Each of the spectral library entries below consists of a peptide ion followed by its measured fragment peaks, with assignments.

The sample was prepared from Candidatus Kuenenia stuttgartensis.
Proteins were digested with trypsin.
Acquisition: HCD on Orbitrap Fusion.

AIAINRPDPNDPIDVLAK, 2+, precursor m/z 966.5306
129.103 15.9 [y(1)-H2O+]
147.114 11.7 [y(1)+]
160.044 10.1
178.054 100.0
185.130 10.9 [b(2)+]
210.026 55.9
212.022 8.8
218.151 14.9 [y(2)+]
226.120 16.3
244.131 8.9
256.167 10.6 [b(3)+]
260.042 12.7
326.173 11.4 [internal DPI]
331.236 13.1 [y(3)+]
373.189 35.6
391.200 9.8
400.232 55.9
430.304 12.8 [y(4)+]
504.285 15.6
515.260 12.9
590.296 10.6 [y(11)-NH3++]
639.396 11.1 [b(6)+]
751.887 15.6 [b(14)++]
755.470 29.3 [y(7)+]
851.478 52.5 [b(8)+]
900.459 9.6
945.488 13.4
953.509 11.4
1029.502 20.7
1054.559 9.0
1081.595 20.0 [y(10)+]
1128.571 12.7
1177.602 47.7 [b(11)+]
1229.618 31.6
1243.616 50.8
1342.706 16.1
1357.659 13.4
1428.698 9.2
1502.766 11.7 [b(14)+]
1503.769 14.0 [b(14)+ 13C]
Estimated probability: 99%

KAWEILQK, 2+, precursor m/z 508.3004
120.082 14.4
129.103 100.0 [y(1)-H2O+]
130.087 11.7 [y(1)-NH3+]
136.077 8.3
147.114 20.6 [y(1)+]
155.119 5.7
159.093 8.4 [imm. W]
178.054 9.9
183.114 6.0 [b(2)-NH3+]
186.125 6.5
200.141 8.1 [b(2)+]
204.136 5.4
214.120 6.8
240.136 7.3
242.151 5.5 [internal LQ]
257.162 9.3 [y(2)-H2O+]
258.125 6.0 [internal AW]
258.146 17.0 [y(2)-NH3+]
275.173 11.8 [y(2)+]
294.158 7.3
316.131 8.1 [internal WE]
387.168 12.7 [internal AWE]
388.258 14.4 [y(3)+]
416.228 10.6
429.215 9.0 [internal WEI]
499.790 15.8 [prec-NH3++]
500.254 9.1 [internal AWEI]
501.306 16.1
501.342 12.6 [y(4)+]
503.260 15.0
616.345 5.6
628.349 18.1 [b(5)+]
630.385 12.1 [y(5)+]
687.386 10.9
741.433 14.5 [b(6)+]
802.413 6.4
816.466 37.5 [y(6)+]
859.435 18.4
869.493 6.2 [b(7)+]
887.504 38.8 [y(7)+]
Estimated probability: 99%